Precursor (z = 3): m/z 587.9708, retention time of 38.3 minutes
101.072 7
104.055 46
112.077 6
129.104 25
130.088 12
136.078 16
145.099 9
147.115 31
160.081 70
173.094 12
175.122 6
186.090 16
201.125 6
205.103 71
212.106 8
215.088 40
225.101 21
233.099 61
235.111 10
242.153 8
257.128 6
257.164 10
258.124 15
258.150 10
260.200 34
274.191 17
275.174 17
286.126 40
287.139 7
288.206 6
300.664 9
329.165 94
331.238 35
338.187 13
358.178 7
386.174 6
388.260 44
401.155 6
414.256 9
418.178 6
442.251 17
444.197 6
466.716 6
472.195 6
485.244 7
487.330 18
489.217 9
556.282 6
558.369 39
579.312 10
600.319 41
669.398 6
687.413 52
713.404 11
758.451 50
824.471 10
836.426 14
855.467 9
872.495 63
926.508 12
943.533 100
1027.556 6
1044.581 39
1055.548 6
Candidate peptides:
- QDKAYQESVLPNDVR | fairly high
Error: +12.0 ppm
Cleavages seen: 4 of 14
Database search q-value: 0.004
Source protein: Transketolase (tkt, A0AAW9JZU0)
Location: 593-607
Order taken from the database: Q1-V9, P11-D13
Fragment ions:
101.072 7 a1
104.055 46 ?
112.077 6 ?
129.104 25 ?
130.088 12 ?
136.078 16 Imm-Y
145.099 9 ?
147.115 31 ?
160.081 70 ?
173.094 12 ?
175.122 6 y1
186.090 16 ?
201.125 6 ?
205.103 71 ?
212.106 8 ?
215.088 40 ?
225.101 21 ?
233.099 61 ?
235.111 10 ?
242.153 8 ?
257.128 6 ?
257.164 10 y2-NH3
258.124 15 ?
258.150 10 ?
260.200 34 ?
274.191 17 y2
275.174 17 ?
286.126 40 ?
287.139 7 ?
288.206 6 ?
300.664 9 y5²⁺
329.165 94 ?
331.238 35 ?
338.187 13 ?
358.178 7 ?
386.174 6 ?
388.260 44 ?
401.155 6 ?
414.256 9 ?
418.178 6 ?
442.251 17 ?
444.197 6 ?
466.716 6 b8-H2O²⁺
472.195 6 ?
485.244 7 ?
487.330 18 ?
489.217 9 ?
556.282 6 ?
558.369 39 ?
579.312 10 ?
600.319 41 y5
669.398 6 ?
687.413 52 ?
713.404 11 y6
758.451 50 ?
824.471 10 ?
836.426 14 ?
855.467 9 ?
872.495 63 ?
926.508 12 ?
943.533 100 ?
1027.556 6 ?
1044.581 39 ?
1055.548 6 ?
Another precursor seems to contribute: MTANAEAVLQK/2 at m/z 588.32, with y1 147.115, b2 233.099, y2 275.174, y3 388.260, y4 487.330, b5 489.217, y5 558.369, y6 687.413, y7 758.451, y8 872.495, y9 943.533, y10 1044.581

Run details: The sample was digested using trypsin. Spectra from Q Exactive HF-X, fragmentation method HCD.